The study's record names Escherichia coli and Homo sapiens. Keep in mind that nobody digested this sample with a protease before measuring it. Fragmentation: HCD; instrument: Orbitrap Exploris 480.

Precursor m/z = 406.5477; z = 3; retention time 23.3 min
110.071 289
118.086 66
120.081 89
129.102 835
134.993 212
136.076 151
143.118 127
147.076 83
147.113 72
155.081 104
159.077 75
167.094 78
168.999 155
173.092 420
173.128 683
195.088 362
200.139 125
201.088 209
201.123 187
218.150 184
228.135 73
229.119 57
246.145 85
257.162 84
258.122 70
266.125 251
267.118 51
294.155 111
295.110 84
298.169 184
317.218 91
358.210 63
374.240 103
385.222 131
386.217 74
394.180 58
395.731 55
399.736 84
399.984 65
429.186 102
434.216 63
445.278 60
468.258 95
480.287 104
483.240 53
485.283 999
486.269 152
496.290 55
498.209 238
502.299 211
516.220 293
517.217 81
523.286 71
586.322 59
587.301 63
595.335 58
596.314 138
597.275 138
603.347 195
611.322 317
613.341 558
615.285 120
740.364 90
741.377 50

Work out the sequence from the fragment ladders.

The precursor has m/z 406.5477 and charge 3+, which gives a neutral mass of 1216.621 Da.

y ladder as read from the C-terminus, with water plus a proton (19.018) as the base:
y1 118.086: +99.068 = V
y2 246.145: +128.059 = Q
y3 374.240: +128.095 = K
y4 445.278: +71.038 = A
y5 502.299: +57.021 = G
y6 603.347: +101.048 = T
Subtract the last y ion from the whole peptide (MH+): 614.28 = a stretch that the mass alone does not identify

b ladder (N-terminus first), start = proton (1.007):
b2 195.088: +194.081 = perhaps G + H (order unknown)
b3 266.125: +71.037 = A
b4 429.186: +163.061 = Y
b5 516.220: +87.034 = S
b6 615.285: +99.065 = V

Partial sequence: <194.081>AYSVTGAKQV.

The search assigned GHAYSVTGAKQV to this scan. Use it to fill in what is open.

The gap of 194.081 is GH, calculated 194.080.
The whole peptide comes to 1216.620 Da, against 1216.621 measured.

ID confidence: very strong
Explained peaks: y1 +V (118.09), y2 +Q (246.15), y3 +K (374.24), y4 +A (445.28), y5 +G (502.30), y6 +T (603.35), b2 +GH (195.09), b3 +A (266.13), b4 +Y (429.19), b5 +S (516.22), b6 +V (615.29), y2-H2O (228.14), y2-NH3 (229.12), y6-NH3 (586.32), y8-H2O 2+ (386.22), b5-H2O (498.21), b6-H2O (597.28), a2 (167.09), GAK internal (257.16), TGAK internal (358.21), GAKQ internal (385.22), imm(H) (110.07), imm(Y) (136.08)